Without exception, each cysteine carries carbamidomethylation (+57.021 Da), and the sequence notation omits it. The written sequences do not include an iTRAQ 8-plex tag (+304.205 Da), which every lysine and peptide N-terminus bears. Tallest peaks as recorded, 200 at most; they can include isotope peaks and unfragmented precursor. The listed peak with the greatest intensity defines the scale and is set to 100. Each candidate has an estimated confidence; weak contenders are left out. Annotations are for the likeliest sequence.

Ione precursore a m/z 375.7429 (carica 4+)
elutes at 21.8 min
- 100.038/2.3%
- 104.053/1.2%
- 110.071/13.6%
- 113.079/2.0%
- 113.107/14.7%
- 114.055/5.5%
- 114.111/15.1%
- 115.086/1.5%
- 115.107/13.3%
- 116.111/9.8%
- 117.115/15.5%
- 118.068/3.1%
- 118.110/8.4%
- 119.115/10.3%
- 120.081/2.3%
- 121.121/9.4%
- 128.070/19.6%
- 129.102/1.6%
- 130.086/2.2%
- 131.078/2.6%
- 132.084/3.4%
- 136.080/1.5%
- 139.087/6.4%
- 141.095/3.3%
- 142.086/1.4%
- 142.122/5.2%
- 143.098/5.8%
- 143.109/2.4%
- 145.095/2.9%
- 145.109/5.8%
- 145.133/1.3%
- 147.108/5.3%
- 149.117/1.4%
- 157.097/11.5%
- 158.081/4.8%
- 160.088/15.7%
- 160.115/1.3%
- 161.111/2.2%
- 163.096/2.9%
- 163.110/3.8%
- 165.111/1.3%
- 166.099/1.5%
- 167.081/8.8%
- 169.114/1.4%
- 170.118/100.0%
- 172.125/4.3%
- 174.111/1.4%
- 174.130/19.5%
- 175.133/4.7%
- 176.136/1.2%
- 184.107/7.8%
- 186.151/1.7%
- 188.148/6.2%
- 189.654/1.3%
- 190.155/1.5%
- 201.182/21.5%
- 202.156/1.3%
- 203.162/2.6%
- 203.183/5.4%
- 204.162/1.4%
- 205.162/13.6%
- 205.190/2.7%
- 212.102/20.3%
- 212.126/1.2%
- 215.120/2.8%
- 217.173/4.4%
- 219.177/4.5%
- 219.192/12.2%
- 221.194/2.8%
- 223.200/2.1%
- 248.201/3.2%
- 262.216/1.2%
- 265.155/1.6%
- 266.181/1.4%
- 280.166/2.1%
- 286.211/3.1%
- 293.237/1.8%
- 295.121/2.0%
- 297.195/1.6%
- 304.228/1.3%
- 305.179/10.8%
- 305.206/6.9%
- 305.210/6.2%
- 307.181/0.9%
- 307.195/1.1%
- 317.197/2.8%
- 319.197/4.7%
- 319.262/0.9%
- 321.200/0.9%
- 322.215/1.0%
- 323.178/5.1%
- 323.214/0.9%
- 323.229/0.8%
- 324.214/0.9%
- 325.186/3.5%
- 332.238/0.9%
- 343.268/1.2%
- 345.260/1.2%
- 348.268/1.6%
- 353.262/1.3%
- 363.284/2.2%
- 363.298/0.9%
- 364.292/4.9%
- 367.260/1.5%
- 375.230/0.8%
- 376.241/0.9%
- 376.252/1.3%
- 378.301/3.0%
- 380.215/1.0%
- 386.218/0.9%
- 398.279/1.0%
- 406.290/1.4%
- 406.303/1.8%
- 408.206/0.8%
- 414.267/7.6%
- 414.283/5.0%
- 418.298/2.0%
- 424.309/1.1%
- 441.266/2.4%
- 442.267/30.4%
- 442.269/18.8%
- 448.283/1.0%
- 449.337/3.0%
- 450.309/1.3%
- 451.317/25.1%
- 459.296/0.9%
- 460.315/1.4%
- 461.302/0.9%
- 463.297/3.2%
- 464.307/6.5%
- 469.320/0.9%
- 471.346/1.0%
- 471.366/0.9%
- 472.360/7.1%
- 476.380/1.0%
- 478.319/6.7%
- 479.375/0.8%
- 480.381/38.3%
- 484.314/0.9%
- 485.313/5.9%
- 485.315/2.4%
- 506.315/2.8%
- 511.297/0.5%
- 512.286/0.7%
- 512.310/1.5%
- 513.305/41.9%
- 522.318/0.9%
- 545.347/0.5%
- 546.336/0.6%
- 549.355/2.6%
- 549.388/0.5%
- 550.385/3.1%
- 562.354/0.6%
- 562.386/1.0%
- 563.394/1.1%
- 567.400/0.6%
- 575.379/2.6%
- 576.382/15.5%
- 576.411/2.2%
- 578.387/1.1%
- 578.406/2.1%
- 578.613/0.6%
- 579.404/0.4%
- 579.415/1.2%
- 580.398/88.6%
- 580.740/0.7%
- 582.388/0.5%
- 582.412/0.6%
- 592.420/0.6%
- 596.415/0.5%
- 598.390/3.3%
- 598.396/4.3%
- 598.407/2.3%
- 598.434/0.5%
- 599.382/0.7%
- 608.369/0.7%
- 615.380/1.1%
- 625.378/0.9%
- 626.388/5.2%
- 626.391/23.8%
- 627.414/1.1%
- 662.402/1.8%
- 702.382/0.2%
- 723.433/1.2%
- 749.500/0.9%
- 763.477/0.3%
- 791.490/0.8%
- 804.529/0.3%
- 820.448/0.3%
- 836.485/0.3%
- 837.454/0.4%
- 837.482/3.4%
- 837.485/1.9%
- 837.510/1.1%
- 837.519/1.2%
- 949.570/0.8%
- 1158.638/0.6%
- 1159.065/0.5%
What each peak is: 110.071 H immonium, 113.107 tag reporter, 114.111 tag reporter, 115.107 tag reporter, 116.111 tag reporter, 117.115 tag reporter, 118.110 tag reporter, 119.115 tag reporter, 121.121 tag reporter, 305.210 tag ion, 332.238 y3^2, 442.269 b1, 451.317 y1, 485.315 a2, 513.305 b2, 550.385 y2, 598.396 a3, 626.391 b3, 837.485 b5
Rank 1: HAIPNLVK [0.99]
PTMs: only the fixed ones
Chemical formula: C55[13C]14H118N18[15N]2O16
Theoretical neutral mass: 1498.9445 Da
Share of listed intensity explained: 24%
Cleavages seen: 6 of 7
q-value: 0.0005
Residues the ladder does not order: P4-N5

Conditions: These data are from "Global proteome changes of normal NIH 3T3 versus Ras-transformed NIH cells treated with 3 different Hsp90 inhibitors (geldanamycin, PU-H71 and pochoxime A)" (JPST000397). Organism(s): Mus musculus. The peptides come from proteins digested with trypsin. Mass spectrometer used: TripleTOF 5600.